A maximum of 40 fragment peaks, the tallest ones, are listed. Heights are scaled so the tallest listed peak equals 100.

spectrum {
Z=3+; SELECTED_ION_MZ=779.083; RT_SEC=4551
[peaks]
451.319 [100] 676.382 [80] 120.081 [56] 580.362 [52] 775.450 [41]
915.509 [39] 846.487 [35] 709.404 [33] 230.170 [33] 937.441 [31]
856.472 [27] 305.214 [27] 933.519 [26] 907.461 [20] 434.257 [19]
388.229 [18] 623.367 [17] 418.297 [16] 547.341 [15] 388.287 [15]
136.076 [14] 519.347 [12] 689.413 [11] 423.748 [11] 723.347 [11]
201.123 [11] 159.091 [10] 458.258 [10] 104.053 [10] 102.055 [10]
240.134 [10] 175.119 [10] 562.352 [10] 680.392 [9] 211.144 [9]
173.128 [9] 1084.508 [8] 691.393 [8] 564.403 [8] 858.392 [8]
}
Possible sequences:
1) (+304.21)-ELEVASLNSTMFEEK(+304.21) (prob. 99%)
Mods: a TMTpro tag on the N-terminus and a TMTpro tag on K15
Formula: C90[13C]14H169N19[15N]4O34S
Cleavages seen: 10 of 14
Precursor neutral mass: 2334.227 Da
Residues the ladder does not order: L7-M11
Fragment assignments:
  102.055 imm. E
  104.053 imm. M
  120.081 imm. F
  173.128 internal SL-CO
  201.123 internal SL
  305.214 cleaved tag
  434.257 b1+
  451.319 y1+
  519.347 a2+
  547.341 b2+
  562.352 y2-H2O+
  580.362 y2+
  676.382 b3+
  691.393 y3-H2O+
  709.404 y3+
  775.450 b4+
  846.487 b5+
  856.472 y4+
  915.509 b6-H2O+
  933.519 b6+

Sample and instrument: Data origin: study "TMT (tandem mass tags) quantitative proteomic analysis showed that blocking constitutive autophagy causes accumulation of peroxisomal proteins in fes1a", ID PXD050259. Sample origin: Arabidopsis thaliana. Experimental condition: material: seedlings; medium: MS solid medium. The proteins were cleaved with trypsin. Note that the data were acquired on Q Exactive HF with HCD fragmentation.